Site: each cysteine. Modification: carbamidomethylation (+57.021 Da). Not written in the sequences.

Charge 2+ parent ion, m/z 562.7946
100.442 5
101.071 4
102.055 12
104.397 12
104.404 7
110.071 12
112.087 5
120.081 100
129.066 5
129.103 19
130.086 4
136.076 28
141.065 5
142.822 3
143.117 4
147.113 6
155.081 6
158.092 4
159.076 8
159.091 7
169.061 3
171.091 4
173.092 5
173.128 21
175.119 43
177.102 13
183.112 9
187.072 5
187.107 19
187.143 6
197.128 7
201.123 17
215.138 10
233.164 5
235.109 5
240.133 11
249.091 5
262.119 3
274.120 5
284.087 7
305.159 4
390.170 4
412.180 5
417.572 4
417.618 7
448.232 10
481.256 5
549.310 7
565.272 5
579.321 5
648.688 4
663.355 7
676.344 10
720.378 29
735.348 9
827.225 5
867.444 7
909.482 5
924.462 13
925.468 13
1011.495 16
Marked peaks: 101.071 is immonium Q, 112.087 is immonium R-NH3, 120.081 is immonium F, 158.092 is y1-NH3, 173.128 is a2, 175.119 is y1, 183.112 is b2-H2O, 201.123 is b2, 240.133 is b3-H2O, 262.119 is int. NF, 549.310 is y4, 663.355 is y5, 720.378 is y6, 867.444 is y7, 924.462 is y8, 925.468 is y8 M+1, 1011.495 is y9
Candidate peptides:
1) LSGFGNFQVR (confidence 99%)
Modified residues: none
Theoretical neutral mass: 1123.5774 Da
Precursor mass error: -2.5 ppm
Bonds covered: 7 of 9
Source protein: Integration host factor subunit alpha (ihfA, Q7WKR3)
Organism: Bordetella bronchiseptica
Order taken from the database: F7-V9

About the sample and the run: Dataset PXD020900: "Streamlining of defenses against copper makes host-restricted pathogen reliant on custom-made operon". The sample was sourced from Bordetella bronchiseptica. Conditions of this sample: material: cells; medium: Stainer-Scholte medium. Cleavage enzyme: trypsin. Source instrument: Q Exactive.